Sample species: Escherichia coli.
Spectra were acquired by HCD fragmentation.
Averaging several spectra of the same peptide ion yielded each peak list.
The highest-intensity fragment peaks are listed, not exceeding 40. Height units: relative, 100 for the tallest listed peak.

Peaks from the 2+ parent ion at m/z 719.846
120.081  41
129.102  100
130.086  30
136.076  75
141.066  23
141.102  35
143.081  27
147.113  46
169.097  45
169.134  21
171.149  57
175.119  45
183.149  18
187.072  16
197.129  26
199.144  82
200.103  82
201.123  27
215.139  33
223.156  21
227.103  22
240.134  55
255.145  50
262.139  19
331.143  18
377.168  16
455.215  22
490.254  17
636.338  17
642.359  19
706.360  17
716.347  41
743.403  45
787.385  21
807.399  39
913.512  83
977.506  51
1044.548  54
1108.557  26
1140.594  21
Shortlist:
1. AAGMMGLTAEM(+15.99)LAR - near certain
Elemental formula: C58H103N17O19S3
Theoretical neutral mass: 1437.6778 Da
Labelled peaks:
120.081  41 n/a
129.102  100 n/a
130.086  30 n/a
136.076  75 n/a
141.066  23 n/a
141.102  35 n/a
143.081  27 b2+
147.113  46 n/a
169.097  45 n/a
169.134  21 n/a
171.149  57 n/a
175.119  45 y1+
183.149  18 n/a
187.072  16 n/a
197.129  26 n/a
199.144  82 n/a
200.103  82 b3+
201.123  27 n/a
215.139  33 n/a
223.156  21 n/a
227.103  22 n/a
240.134  55 n/a
255.145  50 n/a
262.139  19 n/a
331.143  18 b4+
377.168  16 n/a
455.215  22 n/a
490.254  17 n/a
636.338  17 n/a
642.359  19 y6-CH4SO+
706.360  17 y6+
716.347  41 n/a
743.403  45 y7-CH4SO+
787.385  21 n/a
807.399  39 y7+
913.512  83 y9-CH4SO+
977.506  51 y9+
1044.548  54 y10-CH4SO+
1108.557  26 y10+
1140.594  21 n/a